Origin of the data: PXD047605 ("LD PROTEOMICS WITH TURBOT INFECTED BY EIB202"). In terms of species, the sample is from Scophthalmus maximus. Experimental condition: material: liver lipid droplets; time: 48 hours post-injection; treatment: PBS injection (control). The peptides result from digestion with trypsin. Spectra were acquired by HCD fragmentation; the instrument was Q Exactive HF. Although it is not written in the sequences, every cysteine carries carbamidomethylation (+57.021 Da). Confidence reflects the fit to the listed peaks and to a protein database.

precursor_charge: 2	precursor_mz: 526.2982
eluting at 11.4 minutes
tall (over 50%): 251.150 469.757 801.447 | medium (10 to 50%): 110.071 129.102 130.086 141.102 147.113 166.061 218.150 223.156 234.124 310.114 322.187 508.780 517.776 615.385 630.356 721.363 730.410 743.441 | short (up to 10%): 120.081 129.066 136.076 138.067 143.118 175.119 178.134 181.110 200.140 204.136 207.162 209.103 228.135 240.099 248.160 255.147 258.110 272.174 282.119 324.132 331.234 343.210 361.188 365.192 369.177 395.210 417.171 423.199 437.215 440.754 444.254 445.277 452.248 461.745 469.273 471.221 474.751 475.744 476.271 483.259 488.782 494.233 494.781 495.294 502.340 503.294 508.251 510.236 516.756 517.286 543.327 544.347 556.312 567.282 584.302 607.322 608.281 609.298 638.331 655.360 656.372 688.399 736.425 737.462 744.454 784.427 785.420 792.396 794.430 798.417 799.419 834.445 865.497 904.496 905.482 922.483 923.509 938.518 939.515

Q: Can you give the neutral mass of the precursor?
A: Subtract 1.00728 from the m/z and multiply the result by 2: 1050.582 Da.

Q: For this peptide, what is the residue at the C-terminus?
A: K (lysine).

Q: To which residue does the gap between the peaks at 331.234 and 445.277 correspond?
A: Gap of 114.043 observed, consistent with residue mass 114.043 for asparagine (N).

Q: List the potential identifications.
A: LHADAVNLAK [almost certain, 99%]

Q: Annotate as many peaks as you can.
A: 110.071: imm(H); 129.102: y(1)-H2O; 130.086: y(1)-NH3; 147.113: y(1); 181.110: internal-HA-CO; 200.140: y(2)-H2O; 209.103: internal-HA; 218.150: y(2); 223.156: a(2); 228.135: internal-NL; 251.150: b(2); 258.110: internal-ADA; 322.187: b(3); 324.132: internal-HAD; 331.234: y(3); 361.188: b(7) 2+; 437.215: b(4); 445.277: y(4); 469.757: y(9) 2+; 508.251: b(5); 544.347: y(5); 607.322: b(6); 615.385: y(6); 721.363: b(7); 730.410: y(7); 784.427: y(8)-NH3; 801.447: y(8); 834.445: b(8); 905.482: b(9)

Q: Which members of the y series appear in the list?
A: y1, y2, y3, y4, y5, y6, y7, y8 and y9.

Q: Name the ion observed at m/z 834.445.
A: m/z 834.445 is assigned as b(8), that is, the first 8 residues (LHADAVNL), charge 1+.

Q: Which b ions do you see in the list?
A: b2, b3, b4, b5, b6, b7, b8 and b9.